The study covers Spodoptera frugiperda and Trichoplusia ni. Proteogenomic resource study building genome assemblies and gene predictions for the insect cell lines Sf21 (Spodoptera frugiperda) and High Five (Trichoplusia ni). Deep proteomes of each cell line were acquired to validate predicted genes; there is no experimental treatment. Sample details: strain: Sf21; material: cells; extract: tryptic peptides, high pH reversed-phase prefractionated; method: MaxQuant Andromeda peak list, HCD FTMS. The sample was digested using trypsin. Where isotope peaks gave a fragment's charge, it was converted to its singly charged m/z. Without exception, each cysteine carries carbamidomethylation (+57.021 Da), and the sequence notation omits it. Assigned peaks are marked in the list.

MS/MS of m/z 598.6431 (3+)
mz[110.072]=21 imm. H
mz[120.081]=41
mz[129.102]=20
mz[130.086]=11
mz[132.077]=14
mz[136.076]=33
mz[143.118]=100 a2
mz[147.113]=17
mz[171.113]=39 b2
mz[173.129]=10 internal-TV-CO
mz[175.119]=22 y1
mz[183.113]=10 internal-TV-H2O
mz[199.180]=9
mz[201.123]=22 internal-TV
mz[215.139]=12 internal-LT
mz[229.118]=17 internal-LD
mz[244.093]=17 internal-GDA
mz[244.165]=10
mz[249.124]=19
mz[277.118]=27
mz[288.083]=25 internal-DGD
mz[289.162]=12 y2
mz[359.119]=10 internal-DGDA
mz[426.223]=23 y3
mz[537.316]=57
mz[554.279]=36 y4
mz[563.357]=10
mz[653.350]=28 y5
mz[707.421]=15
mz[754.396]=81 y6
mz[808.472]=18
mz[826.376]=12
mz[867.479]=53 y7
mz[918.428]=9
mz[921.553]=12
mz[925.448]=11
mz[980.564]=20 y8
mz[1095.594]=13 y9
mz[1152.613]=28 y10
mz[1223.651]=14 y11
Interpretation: GLLDGDAGDLLTVQHNR (firm, 99%)
PTMs: none; Formula: C75H124N24O27; Calculated mass: 1792.9068 Da; Matched intensity: 64%; Bond coverage: 12 of 16; Protein match: ATP-dependent RNA helicase DHX30-like (LOC118279161, A0A9R0DI15); Protein positions: 71-87; Precursor neutral mass: 1792.907 Da